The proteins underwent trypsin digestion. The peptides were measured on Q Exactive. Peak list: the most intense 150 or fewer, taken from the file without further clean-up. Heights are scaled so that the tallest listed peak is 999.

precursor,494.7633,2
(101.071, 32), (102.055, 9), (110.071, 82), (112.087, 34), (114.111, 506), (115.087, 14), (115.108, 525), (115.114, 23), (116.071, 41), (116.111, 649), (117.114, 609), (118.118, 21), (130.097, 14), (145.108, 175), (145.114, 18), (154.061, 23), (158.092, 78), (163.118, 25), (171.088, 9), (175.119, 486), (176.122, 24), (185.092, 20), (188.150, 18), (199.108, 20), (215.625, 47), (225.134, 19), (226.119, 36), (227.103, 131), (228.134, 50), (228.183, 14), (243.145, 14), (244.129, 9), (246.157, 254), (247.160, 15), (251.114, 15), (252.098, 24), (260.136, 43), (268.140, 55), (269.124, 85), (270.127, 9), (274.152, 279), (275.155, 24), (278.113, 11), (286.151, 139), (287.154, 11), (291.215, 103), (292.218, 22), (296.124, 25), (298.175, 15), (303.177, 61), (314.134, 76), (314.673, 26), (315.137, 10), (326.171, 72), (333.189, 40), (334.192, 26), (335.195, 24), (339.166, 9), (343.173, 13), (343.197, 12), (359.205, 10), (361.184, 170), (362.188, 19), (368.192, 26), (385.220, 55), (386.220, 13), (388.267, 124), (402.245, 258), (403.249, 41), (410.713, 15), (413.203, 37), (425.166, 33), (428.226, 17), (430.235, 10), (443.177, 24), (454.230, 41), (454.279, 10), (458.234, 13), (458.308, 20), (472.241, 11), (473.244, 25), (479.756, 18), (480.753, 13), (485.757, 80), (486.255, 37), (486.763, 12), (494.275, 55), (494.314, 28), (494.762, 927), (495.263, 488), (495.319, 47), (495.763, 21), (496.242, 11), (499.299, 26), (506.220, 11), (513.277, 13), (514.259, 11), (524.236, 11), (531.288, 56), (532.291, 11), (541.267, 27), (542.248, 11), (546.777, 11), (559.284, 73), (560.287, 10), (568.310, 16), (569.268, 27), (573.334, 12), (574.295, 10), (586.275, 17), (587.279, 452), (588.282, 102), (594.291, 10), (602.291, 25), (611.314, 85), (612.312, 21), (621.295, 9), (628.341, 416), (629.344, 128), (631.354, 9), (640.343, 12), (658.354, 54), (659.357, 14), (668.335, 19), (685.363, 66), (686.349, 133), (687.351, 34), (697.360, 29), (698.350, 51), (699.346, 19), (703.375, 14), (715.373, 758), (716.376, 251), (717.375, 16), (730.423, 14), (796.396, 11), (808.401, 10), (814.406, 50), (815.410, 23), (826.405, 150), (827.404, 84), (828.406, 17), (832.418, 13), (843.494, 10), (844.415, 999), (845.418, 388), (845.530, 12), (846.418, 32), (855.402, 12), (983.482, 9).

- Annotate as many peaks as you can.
  * 175.119 = y1 +R
* 303.177 = y2 +Q
* 402.245 = y3 +V
* 531.288 = y4 +E
* 628.341 = y5 +P
* 314.673 = y5(2+)
* 715.373 = y6 +S
* 274.152 = b1 +[iTRAQ4plex]-E
* 361.184 = b2 +S
* 458.234 = b3 +P
* 587.279 = b4 +E
* 686.349 = b5 +V
* 814.406 = b6 +Q
* 158.092 = y1-NH3
* 286.151 = y2-NH3
* 385.220 = y3-NH3
* 513.277 = y4-H2O
* 514.259 = y4-NH3
* 611.314 = y5-NH3
* 697.360 = y6-H2O
* 698.350 = y6-NH3
* 343.173 = b2-H2O
* 569.268 = b4-H2O
* 668.335 = b5-H2O
* 796.396 = b6-H2O
* 246.157 = a1
* 333.189 = a2
* 559.284 = a4
* 658.354 = a5
* 485.757 = precursor-H2O(2+)
* 494.762 = precursor(2+)
* 185.092 = internal-SP
* 199.108 = internal-PE-CO
* 227.103 = internal-PE
* 228.134 = internal-VQ
* 296.124 = internal-SPE-H2O
* 314.134 = internal-SPE
* 326.171 = internal-PEV
* 413.203 = internal-SPEV
* 454.230 = internal-PEVQ
* 101.071 = Imm-Q
* 102.055 = Imm-E
* 112.087 = Imm-R-NH3
* 145.108 = cleaved tag
* 114.111 = tag reporter
* 115.108 = tag reporter
* 115.114 = tag reporter
* 116.111 = tag reporter
* 117.114 = tag reporter
* 118.118 = tag reporter M+1
* 176.122 = y1 M+1
* 247.160 = a1 M+1
* 275.155 = b1 M+1
* 287.154 = y2-NH3 M+1
* 315.137 = internal-SPE M+1
* 362.188 = b2 M+1
* 386.220 = y3-NH3 M+1
* 403.249 = y3 M+1
* 486.255 = precursor-H2O(2+) M+1
* 495.263 = precursor(2+) M+1
* 495.763 = precursor(2+) M+2
* 532.291 = y4 M+1
* 560.287 = a4 M+1
* 588.282 = b4 M+1
* 612.312 = y5-NH3 M+1
* 629.344 = y5 M+1
* 659.357 = a5 M+1
* 687.351 = b5 M+1
* 716.376 = y6 M+1
* 717.375 = y6 M+2
* 815.410 = b6 M+1

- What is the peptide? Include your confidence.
  [iTRAQ4plex]-ESPEVQR
Posterior probability: 99%
Next best: none close

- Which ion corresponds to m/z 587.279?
  The ion b4 accounts for m/z 587.279: the first 4 residues (ESPE), charge 1+.

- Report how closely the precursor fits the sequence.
  m/z (calc) = 494.7626; error = +1.4 ppm.

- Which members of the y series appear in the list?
  y1, y2, y3, y4, y5 and y6.

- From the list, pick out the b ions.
  b1, b2, b3, b4, b5 and b6.